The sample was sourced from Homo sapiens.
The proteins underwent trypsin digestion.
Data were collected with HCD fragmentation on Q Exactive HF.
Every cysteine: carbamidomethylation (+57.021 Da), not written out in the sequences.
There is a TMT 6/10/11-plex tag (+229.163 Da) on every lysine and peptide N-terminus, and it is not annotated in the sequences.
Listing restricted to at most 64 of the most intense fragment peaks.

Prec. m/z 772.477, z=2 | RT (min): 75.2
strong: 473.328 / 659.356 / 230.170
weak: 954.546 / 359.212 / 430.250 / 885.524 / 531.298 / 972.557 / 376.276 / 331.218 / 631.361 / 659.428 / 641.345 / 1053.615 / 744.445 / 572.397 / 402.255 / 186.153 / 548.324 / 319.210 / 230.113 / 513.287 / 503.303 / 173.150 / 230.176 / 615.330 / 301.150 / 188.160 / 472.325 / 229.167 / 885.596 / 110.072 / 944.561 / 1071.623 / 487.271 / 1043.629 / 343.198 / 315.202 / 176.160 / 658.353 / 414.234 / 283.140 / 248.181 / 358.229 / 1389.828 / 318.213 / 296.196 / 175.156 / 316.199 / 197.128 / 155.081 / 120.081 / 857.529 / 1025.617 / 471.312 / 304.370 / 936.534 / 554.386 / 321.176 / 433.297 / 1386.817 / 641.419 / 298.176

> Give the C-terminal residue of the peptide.
Residue: lysine (K).

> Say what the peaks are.
  376.276 y1 +K
  473.328 y2 +P
  572.397 y3 +V
  659.428 y4 +S
  885.596 y6 +IL
  359.212 b1 +E
  430.250 b2 +A
  531.298 b3 +T
  659.356 b4 +Q
  885.524 b6 +IL
  972.557 b7 +S
  1071.623 b8 +V
  554.386 y3-H2O
  641.419 y4-H2O
  513.287 b3-H2O
  641.345 b4-H2O
  954.546 b7-H2O
  1053.615 b8-H2O
  331.218 a1
  402.255 a2
  503.303 a3
  631.361 a4
  857.529 a6
  944.561 a7
  1043.629 a8
  197.128 int VP
  230.113 int TQ
  283.140 int ATQ-H2O
  301.150 int ATQ
  343.198 int TQI
  414.234 int ATQI
  230.170 cleaved tag

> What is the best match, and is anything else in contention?
EATQILSVPK (confidence 99%)